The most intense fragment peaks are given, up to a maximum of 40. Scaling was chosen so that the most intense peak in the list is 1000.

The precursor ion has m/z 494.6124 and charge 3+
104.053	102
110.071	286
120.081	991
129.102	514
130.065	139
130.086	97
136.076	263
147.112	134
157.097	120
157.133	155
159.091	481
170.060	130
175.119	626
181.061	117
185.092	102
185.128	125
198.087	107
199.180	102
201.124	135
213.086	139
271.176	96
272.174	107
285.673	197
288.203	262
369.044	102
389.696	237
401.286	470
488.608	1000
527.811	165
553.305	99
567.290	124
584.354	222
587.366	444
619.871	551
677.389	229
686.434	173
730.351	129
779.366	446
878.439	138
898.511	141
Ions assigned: [(157.133, "int(AL-CO)"), (159.091, "W immonium"), (175.119, "y1"), (185.092, "int(PD-CO)"), (185.128, "int(AL)"), (213.086, "int(PD)"), (271.176, "y2-NH3"), (285.673, "y4-NH3++"), (288.203, "y2"), (389.696, "b7-H2O++"), (401.286, "y3"), (488.608, "prec-H2O+++"), (527.811, "y8++"), (567.290, "b5-NH3"), (584.354, "y9++"), (587.366, "y4"), (619.871, "y10++"), (677.389, "y11++"), (686.434, "y5"), (779.366, "b7-NH3"), (878.439, "b8-NH3"), (898.511, "y7")]
Possible identities:
1. QDALRPDVWLLR - firm
Precursor error: +0.2 ppm
Matched intensity: 64%
Bonds covered: 10 of 11
Source protein: Spermatogenesis-associated protein 2 (SPATA2, Q9UM82)
Protein positions: 350-361
Precursor neutral mass: 1480.815 Da
Order not fixed by the main ion series: P6-D7

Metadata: Organisms in this study: Homo sapiens and Mus musculus. Protein cleavage by trypsin. Instrument = Q Exactive.